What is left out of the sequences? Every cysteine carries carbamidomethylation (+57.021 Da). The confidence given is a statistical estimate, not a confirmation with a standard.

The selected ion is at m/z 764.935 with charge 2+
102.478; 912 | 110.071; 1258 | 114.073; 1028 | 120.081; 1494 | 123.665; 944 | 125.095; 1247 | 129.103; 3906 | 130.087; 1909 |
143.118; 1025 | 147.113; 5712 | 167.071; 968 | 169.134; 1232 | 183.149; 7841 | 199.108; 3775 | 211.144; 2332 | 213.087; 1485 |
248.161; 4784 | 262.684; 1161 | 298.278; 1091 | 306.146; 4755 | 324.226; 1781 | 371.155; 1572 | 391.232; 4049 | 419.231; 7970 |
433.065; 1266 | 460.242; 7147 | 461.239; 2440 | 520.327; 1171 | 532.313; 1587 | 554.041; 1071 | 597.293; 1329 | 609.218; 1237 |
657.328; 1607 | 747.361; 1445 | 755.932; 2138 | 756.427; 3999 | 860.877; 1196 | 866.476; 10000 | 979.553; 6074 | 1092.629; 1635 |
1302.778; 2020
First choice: EPPLLLGVLHPN(deam)TK, strong, 90%
Modified residues: deamidation on N12 | Theoretical neutral mass: 1527.8661 Da | Explained intensity: 75% | Cleavages seen: 8 of 13 | Protein: Adipocyte plasma membrane-associated protein (APMAP, Q9HDC9) | Position in protein: 74-87 | Protein's organism: Homo sapiens
Explained peaks:
102.478; 912 (?) | 110.071; 1258 (H immonium) | 114.073; 1028 (?) | 120.081; 1494 (?) | 123.665; 944 (?) | 125.095; 1247 (?) | 129.103; 3906 (y1-18) | 130.087; 1909 (y1-17) |
143.118; 1025 (?) | 147.113; 5712 (y1) | 167.071; 968 (?) | 169.134; 1232 (?) | 183.149; 7841 (internal-PL-28) | 199.108; 3775 (a2) | 211.144; 2332 (internal-PL) | 213.087; 1485 (internal-PN(deam)) |
248.161; 4784 (y2) | 262.684; 1161 (?) | 298.278; 1091 (?) | 306.146; 4755 (b3-18) | 324.226; 1781 (internal-PLL) | 371.155; 1572 (?) | 391.232; 4049 (?) | 419.231; 7970 (b4-18) |
433.065; 1266 (?) | 460.242; 7147 (y4) | 461.239; 2440 (?) | 520.327; 1171 (?) | 532.313; 1587 (b5-18) | 554.041; 1071 (?) | 597.293; 1329 (y5) | 609.218; 1237 (?) |
657.328; 1607 (?) | 747.361; 1445 (?) | 755.932; 2138 (parent-18^2) | 756.427; 3999 (parent-17^2) | 860.877; 1196 (?) | 866.476; 10000 (y8) | 979.553; 6074 (y9) | 1092.629; 1635 (y10) |
1302.778; 2020 (y12)

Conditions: Sample source (organism): Homo sapiens. The sample: method: Q Exactive, LC-MS/MS. Digestion protease: trypsin. Fragmented using HCD.